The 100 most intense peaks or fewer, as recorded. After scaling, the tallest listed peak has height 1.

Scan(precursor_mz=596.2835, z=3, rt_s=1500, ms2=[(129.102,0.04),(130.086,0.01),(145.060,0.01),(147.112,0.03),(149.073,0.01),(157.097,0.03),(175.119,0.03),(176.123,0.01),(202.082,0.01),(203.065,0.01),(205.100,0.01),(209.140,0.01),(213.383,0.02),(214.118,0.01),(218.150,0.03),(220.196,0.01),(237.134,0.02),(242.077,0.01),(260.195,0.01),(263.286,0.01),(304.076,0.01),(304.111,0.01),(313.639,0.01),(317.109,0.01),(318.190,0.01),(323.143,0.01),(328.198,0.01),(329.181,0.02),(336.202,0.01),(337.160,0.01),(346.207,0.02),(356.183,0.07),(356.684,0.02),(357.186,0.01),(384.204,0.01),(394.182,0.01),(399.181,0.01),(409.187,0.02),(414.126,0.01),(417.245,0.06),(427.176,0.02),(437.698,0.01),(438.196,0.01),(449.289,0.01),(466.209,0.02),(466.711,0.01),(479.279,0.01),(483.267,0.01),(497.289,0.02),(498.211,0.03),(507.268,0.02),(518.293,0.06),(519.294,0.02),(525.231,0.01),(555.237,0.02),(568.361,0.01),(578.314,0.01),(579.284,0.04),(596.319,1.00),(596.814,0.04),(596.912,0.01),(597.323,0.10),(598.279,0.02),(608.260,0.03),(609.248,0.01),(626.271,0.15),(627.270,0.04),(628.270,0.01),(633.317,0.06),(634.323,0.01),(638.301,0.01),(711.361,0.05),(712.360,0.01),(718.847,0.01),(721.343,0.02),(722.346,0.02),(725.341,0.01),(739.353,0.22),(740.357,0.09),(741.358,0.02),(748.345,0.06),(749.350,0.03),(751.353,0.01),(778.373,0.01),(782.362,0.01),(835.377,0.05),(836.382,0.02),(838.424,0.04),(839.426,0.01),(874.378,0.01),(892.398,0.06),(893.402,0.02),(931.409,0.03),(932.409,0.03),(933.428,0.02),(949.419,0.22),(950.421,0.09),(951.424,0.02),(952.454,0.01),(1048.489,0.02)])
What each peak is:
- y1 +K, 147.112
- y2 +A, 218.150
- y3 +Q, 346.207
- y4 +A, 417.245
- y5 +T, 518.293
- y6 +D, 633.317
- y7 +D, 748.345
- y8 +S, 835.377
- y9 +G, 892.398
- y10 +G, 949.419
- y11 +V, 1048.489
- b4, 427.176
- b5 +A, 498.211
- b6 +G, 555.237
- b7 +A, 626.271
- b7 2+, 313.639
- b8 +I, 739.353
- b9 +V, 838.424
- y1-H2O, 129.102
- y1-NH3, 130.086
- y3-H2O, 328.198
- y3-NH3, 329.181
- y8-H2O 2+, 409.187
- y9-H2O 2+, 437.698
- y10-H2O, 931.409
- y10-H2O 2+, 466.209
- b7-H2O, 608.260
- b8-H2O, 721.343
- a2, 205.100
- a4, 399.181
- a7, 598.279
- a8, 711.361
- internal GS, 145.060
- internal VG, 157.097
- internal GGS, 202.082
- internal SD, 203.065
- internal VGG, 214.118
- internal GGSD, 317.109
- internal GHAG, 323.143
- internal HAGA, 337.160
- y9-H2O 2+ M+1, 438.196
- y10-H2O 2+ M+1, 466.711
- y5 M+1, 519.294
- b7 M+1, 627.270
- b7 M+2, 628.270
- y6 M+1, 634.323
- a8 M+1, 712.360
- b8-H2O M+1, 722.346
- b8 M+1, 740.357
- b8 M+2, 741.358
- y7 M+1, 749.350
- y8 M+1, 836.382
- b9 M+1, 839.426
- y9 M+1, 893.402
- y10-H2O M+1, 932.409
- y10 M+1, 950.421
- y10 M+2, 951.424
Best match: TMGHAGAIVGGSDDTAQAK (prob. 0.99)
PTMs: none; Molecular formula: C72H119N23O28S; Calculated monoisotopic mass: 1785.8316 Da; Explained intensity: 55%; Bonds covered: 15 of 18; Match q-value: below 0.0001; Stretches of unproven order: T1-H4

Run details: Source organism: Maribacter sp. MAR_2009_72. The protease here was trypsin. Acquired on Q Exactive HF with HCD.